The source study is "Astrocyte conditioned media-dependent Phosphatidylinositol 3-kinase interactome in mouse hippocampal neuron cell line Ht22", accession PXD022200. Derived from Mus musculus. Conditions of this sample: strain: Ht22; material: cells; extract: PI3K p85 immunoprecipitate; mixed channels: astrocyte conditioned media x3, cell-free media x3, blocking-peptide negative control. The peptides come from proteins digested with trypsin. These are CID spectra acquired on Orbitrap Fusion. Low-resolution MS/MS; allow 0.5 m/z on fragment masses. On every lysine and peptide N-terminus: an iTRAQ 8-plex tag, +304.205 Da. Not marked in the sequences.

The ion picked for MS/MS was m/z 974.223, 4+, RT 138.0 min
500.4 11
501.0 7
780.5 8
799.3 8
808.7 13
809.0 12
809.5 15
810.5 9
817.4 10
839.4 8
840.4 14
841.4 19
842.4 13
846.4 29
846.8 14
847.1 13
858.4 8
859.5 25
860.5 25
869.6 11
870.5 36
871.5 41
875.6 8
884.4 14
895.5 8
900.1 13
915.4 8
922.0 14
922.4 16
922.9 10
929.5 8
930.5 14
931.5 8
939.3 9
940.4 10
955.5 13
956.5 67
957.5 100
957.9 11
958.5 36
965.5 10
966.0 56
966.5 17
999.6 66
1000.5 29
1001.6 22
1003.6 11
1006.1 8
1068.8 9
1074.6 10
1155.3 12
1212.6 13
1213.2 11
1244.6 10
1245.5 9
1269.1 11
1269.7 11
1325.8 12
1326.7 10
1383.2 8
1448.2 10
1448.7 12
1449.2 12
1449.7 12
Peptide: ADN(+0.98)NFNKEQQN(+0.98)AFYEILNMPNLNEEQR, less likely, 10% or ADNN(+0.98)FNKEQQN(+0.98)AFYEILNMPNLNEEQR, less likely, 10% or ADNNFN(+0.98)KEQQN(+0.98)AFYEILNMPNLNEEQR, less likely, 10% or ADNNFNKEQ(+0.98)QN(+0.98)AFYEILNMPNLNEEQR, less likely, 10% or anything else, about even, 60%
Identified fragments for the leading candidate:
| m/z | ion |
|---|---|
| 999.6 | y8 |
| 500.4 | y8 2+ |
| 1244.6 | y10 |
| 955.5 | y15 2+ |
| 900.1 | b10 2+ |
| 957.5 | b11 2+ |
| 1212.6 | b15 2+ |
| 1269.1 | b16 2+ |
| 1325.8 | b17 2+ |
| 884.4 | y7-H2O |
| 839.4 | a5 |
| 1448.2 | b19 2+ or y21-H2O 2+ |
| 1000.5 | y8 iso1 |
| 1245.5 | y10 iso1 |